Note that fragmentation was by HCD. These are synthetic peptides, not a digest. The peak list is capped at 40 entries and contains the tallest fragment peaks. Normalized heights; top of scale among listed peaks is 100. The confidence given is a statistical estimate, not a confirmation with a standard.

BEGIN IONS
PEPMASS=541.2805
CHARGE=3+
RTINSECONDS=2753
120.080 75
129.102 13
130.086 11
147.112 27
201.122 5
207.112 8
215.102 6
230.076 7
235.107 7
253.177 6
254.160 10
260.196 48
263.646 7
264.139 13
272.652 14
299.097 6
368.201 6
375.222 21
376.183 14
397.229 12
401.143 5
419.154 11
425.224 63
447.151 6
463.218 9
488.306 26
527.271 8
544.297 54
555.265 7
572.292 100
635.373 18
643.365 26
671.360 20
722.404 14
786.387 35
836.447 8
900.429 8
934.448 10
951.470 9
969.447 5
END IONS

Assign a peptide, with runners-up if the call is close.
RPNGFVDNSFLDIK
Reliability: near certain, 99%

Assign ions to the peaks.
ion	m/z
b5	572.292
imm. F	120.080
b4	425.224
a5	544.297
y2	260.196
b7	786.387
y1	147.112
y4	488.306
a6	643.365
y3	375.222
b6	671.360
y5	635.373
y6	722.404
int(FLD)	376.183
y1-H2O	129.102
a4	397.229
y1-NH3	130.086
y8-NH3	934.448
b2	254.160
y8	951.470
int(SFLD)	463.218
int(SF-CO)	207.112
b8	900.429
y7	836.447
int(SF)	235.107
b5-NH3	555.265
int(DN)	230.076
b3	368.201
int(VD)	215.102
b9-H2O	969.447